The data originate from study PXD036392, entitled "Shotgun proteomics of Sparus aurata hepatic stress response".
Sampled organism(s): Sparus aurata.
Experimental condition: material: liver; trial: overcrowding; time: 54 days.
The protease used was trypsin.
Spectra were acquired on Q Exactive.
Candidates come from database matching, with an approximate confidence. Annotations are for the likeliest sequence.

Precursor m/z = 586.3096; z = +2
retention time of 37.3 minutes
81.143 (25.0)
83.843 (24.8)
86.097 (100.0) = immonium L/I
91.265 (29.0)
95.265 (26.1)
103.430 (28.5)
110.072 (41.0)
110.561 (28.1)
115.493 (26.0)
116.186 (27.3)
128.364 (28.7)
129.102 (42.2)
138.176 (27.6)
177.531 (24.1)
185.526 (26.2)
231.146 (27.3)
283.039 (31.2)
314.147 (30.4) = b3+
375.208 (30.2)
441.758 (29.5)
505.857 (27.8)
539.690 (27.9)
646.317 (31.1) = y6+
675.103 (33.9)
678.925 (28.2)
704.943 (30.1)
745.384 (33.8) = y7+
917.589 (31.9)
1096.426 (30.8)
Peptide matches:
1. ANQLVEEAAAR (0.90)
Modified residues: none
Calculated monoisotopic mass: 1170.5993 Da
Bonds covered: 3 of 10
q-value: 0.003